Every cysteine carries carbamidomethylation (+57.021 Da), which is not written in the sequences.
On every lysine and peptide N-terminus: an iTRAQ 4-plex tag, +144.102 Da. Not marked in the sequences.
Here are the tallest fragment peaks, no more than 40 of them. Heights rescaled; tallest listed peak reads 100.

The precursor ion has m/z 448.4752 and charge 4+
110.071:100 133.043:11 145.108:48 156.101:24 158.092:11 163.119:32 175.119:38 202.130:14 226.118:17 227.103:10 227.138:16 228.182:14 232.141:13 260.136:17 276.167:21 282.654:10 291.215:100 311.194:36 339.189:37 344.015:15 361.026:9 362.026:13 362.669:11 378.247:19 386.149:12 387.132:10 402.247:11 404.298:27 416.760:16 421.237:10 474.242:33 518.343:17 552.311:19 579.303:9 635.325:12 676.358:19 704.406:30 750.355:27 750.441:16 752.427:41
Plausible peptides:
1) GHPQCPEHGENLK [99%]
Chemical formula: C70[13C]6H119N23[15N]2O23S
Monoisotopic mass: 1789.8773 Da
Cleavages seen: 9 of 12
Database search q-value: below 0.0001
Protein match: E3 ubiquitin-protein ligase TRIM69 (Trim69, Q80X56)
Location: 112-124
Order taken from the database: P3-Q4, P6-E7, G9-E10
Marked peaks:
imm. H: 110.07
imm. C(cam): 133.04
cleaved tag: 145.11
b1+: 202.13
int(PQ): 226.12
int(PE): 227.10
b4++: 282.65
y1+: 291.22
a2+: 311.19
b2+: 339.19
b5++: 362.67
int(PQC): 386.15
int(CPE): 387.13
y2+: 404.30
y6++: 421.24
y3+: 518.34
y5+: 704.41

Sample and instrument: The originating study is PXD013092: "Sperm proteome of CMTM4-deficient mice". Sample origin: Mus musculus. Experimental condition: material: sperm; itraq mix: Cmtm4 knockout and wild type. Enzyme: trypsin. Run on Q Exactive.